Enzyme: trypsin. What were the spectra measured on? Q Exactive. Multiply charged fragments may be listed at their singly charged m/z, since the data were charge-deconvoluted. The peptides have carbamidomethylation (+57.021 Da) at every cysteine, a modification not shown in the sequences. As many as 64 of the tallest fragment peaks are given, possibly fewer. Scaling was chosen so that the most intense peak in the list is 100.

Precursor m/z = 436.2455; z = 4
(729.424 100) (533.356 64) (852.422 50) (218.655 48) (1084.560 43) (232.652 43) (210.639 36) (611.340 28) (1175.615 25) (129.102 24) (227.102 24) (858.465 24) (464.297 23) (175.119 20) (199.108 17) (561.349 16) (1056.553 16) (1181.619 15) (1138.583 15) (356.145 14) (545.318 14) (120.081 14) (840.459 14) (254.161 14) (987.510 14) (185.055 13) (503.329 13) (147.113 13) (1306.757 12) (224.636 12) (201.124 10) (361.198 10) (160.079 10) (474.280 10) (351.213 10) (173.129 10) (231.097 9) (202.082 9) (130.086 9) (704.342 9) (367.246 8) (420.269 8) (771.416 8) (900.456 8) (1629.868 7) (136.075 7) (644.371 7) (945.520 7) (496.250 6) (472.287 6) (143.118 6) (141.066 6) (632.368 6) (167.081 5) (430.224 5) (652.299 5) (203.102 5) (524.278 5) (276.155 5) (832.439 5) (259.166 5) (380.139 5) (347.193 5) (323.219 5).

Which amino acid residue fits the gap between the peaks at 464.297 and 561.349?
A difference of 97.052 is observed; it matches proline (P), residue mass 97.053.

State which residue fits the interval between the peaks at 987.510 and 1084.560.
Gap of 97.050 observed, consistent with residue mass 97.053 for proline (P).

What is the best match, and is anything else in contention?
LPRPPPPEEPESLKR (confident, 99%)

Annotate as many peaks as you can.
mz,ion
175.12,y1
232.65,b4(2+)
351.21,internal PRP
356.15,internal PEE
367.25,b3
464.30,b4
503.33,y4
533.36,a5
545.32,internal PRPPP
561.35,b5
632.37,y5
729.42,y6
840.46,y7-H2O
858.47,y7
987.51,y8
1084.56,y9
1181.62,y10

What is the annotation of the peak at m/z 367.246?
m/z 367.246 is labelled b3, which refers to the first 3 residues (LPR), charge 1+.

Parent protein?
Phosphate carrier protein, mitochondrial (NEMVEDRAFT_v1g194342, A7SWV8), residues 332 to 346.

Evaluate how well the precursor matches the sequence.
Using the theoretical m/z of 436.2453, one obtains an error of +0.4 ppm.

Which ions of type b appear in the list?
b3, b4 and b5.